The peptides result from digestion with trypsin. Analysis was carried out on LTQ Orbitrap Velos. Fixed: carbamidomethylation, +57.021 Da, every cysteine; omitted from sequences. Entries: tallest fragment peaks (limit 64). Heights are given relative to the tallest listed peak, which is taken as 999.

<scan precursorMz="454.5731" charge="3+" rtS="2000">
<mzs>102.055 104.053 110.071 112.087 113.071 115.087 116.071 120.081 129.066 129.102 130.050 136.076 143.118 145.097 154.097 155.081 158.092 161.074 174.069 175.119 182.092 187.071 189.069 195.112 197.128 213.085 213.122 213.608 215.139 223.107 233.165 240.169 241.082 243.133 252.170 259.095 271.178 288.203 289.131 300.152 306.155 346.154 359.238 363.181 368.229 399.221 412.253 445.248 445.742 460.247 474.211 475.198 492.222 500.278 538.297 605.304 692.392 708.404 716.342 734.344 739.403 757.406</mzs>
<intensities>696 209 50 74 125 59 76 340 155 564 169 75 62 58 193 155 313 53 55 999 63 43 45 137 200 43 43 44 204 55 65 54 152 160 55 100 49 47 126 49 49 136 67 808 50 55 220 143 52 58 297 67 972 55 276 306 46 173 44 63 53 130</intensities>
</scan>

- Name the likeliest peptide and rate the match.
  KKLEEELEGMR
Confidence in the match: 99%

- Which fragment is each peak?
  y1: 175.119
y2: 306.155
y3: 363.181
y3++: 182.092
y4: 492.222
y5: 605.304
y6: 734.344
b2++: 129.102
b6: 757.406
b8++: 500.278
y1-NH3: 158.092
y2-NH3: 289.131
y3-NH3: 346.154
y4-H2O: 474.211
y4-NH3: 475.198
y6-H2O: 716.342
b2-NH3: 240.169
b6-H2O: 739.403
internal GM-CO: 161.074
internal EG: 187.071
internal GM: 189.069
internal LE-CO: 215.139
internal LE: 243.133
internal LEG: 300.152
imm(E): 102.055
imm(M): 104.053
imm(R-NH3): 112.087

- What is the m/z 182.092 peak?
  The signal at m/z 182.092 is annotated y3++: the last 3 residues (GMR), charge 2+.

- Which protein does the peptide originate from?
  Desmoplakin (DSP, P15924), residues 1592 to 1602.